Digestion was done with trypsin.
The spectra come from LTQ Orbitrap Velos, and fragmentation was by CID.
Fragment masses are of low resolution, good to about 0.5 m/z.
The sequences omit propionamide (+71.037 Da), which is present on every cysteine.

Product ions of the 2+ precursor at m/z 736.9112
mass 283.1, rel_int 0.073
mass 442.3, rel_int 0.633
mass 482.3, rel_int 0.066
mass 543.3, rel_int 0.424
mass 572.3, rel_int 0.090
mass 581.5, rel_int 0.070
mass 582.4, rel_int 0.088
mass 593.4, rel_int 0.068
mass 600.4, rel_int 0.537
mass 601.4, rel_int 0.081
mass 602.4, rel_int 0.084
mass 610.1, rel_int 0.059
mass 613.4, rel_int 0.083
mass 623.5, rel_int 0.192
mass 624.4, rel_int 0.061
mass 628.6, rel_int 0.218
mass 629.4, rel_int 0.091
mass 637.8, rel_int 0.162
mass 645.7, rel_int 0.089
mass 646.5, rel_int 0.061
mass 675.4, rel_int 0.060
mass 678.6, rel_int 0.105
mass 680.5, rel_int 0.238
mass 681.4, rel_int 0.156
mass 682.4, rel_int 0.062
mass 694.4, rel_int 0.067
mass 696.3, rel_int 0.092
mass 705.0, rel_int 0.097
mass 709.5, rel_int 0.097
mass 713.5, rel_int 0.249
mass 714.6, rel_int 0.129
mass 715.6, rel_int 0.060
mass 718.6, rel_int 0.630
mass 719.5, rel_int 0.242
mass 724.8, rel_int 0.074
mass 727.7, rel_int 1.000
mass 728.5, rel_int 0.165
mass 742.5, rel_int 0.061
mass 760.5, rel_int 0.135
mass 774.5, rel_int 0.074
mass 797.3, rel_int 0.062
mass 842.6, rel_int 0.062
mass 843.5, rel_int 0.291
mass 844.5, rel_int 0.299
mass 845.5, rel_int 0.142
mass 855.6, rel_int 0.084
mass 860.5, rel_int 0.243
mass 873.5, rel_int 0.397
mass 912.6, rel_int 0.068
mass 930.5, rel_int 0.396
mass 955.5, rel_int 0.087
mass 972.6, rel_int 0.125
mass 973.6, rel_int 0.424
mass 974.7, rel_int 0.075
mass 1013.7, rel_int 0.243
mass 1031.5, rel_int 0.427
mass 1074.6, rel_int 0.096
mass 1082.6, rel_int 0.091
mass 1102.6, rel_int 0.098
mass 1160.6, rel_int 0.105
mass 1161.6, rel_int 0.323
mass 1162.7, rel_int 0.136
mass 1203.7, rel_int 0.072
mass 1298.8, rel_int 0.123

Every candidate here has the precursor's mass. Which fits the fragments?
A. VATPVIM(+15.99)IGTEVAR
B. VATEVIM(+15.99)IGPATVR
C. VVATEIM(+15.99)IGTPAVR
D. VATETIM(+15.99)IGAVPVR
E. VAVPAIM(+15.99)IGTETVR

C, sequence VVATEIM(+15.99)IGTPAVR. b and y ions matched in the spectrum: 4 for A, 11 for B, 16 for C, 3 for D and 3 for E.

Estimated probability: 0.99
What each peak is: [(442.3, "y4"), (543.3, "y5 +T"), (600.4, "y6 +G"), (713.5, "y7 +I"), (860.5, "y8 +M(+15.99)"), (973.6, "y9 +I"), (1102.6, "y10 +E"), (1203.7, "y11 +T"), (602.4, "y11++"), (613.4, "b6"), (760.5, "b7 +M(+15.99)"), (873.5, "b8 +I"), (930.5, "b9 +G"), (1031.5, "b10 +T"), (1298.8, "b13 +PAV"), (582.4, "y6-H2O"), (842.6, "y8-H2O"), (843.5, "y8-NH3"), (593.4, "y11-H2O++"), (678.6, "y13-H2O++"), (482.3, "b5-H2O"), (742.5, "b7-H2O"), (912.6, "b9-H2O"), (1013.7, "b10-H2O"), (727.7, "p-H2O++"), (601.4, "y6 M+1"), (714.6, "y7 M+1"), (974.7, "y9 M+1")]